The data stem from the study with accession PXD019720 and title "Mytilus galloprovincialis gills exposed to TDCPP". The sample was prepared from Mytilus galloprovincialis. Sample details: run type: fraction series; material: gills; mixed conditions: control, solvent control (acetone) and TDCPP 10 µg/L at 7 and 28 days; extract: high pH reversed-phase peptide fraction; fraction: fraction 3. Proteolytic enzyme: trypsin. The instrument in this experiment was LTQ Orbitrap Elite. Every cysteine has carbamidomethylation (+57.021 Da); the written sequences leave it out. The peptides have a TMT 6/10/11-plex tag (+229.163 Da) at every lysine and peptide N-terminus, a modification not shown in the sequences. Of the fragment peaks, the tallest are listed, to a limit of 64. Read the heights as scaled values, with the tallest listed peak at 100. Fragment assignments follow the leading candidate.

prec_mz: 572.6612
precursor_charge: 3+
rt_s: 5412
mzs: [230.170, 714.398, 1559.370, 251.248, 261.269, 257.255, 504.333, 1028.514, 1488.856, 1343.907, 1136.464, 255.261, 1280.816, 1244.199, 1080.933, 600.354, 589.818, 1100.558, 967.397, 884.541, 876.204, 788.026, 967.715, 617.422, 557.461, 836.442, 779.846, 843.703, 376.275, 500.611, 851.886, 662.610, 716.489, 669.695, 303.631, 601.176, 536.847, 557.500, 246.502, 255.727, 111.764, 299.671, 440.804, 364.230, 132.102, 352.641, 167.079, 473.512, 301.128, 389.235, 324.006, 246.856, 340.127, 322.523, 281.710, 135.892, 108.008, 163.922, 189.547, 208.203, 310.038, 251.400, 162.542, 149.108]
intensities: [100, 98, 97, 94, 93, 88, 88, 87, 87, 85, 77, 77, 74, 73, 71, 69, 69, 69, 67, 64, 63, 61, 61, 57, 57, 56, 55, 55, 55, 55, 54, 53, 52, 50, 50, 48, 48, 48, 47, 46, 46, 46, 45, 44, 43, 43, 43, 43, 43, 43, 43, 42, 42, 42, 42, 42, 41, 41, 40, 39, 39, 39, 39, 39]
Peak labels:
tag ion: 230.17
y1: 376.28
y2: 504.33
b3: 600.35
y3: 617.42
b4: 714.40
b7: 1028.51
Assignment: QLENENAALQK
Estimated confidence: 0.90
Not ruled out: none found
Calculated monoisotopic mass: 1714.9619 Da; Measured neutral mass: 1714.962 Da